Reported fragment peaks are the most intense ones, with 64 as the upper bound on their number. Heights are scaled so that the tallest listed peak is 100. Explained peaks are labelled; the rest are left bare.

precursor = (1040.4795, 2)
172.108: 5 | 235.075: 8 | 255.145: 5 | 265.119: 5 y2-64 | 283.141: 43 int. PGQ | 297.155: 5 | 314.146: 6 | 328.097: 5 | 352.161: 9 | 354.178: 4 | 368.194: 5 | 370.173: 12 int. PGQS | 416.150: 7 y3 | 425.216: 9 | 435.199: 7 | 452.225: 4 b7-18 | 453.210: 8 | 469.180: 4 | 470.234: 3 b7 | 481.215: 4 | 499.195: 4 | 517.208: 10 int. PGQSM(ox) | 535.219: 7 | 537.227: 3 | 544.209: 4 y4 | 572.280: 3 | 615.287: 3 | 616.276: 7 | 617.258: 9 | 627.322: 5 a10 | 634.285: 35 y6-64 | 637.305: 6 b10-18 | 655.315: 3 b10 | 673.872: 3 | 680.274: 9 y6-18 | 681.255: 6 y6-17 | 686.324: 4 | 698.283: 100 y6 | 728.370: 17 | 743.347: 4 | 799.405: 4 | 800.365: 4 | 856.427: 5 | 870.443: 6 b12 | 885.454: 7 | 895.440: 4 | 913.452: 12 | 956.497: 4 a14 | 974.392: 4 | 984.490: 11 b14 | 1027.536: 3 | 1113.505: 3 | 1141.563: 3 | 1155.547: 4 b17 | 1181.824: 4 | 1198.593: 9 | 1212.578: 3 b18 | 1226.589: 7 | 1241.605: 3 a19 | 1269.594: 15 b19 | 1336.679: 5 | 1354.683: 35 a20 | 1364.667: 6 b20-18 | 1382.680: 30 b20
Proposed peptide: GVGGGAAGGAKSGGGGGGGIPGQSM(ox)Y 0.90
Modified residues: oxidation on M25
Mass error: +0.2 ppm
Explained intensity: 62%
Cleavages seen: 10 of 25
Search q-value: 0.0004
Precursor neutral mass: 2078.944 Da

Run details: Sample source (organism): Caenorhabditis elegans. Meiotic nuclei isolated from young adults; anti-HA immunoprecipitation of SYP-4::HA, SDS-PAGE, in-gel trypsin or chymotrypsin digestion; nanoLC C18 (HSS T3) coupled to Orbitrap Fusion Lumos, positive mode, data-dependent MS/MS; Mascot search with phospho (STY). The sample: strain: syp-4::ha(ie29); gfp::cosa-1(meIs8); genotype: HA-tagged SYP-4, GFP-tagged COSA-1; material: meiotic nuclei from germline; time: young adult (48 hours after L1); medium: peptone-enriched nematode growth medium with E. coli OP50; treatment: bait: anti-HA antibody (SYP-4::HA); extract: anti-HA immunoprecipitation, in-gel digestion. Digestion enzyme: chymotrypsin.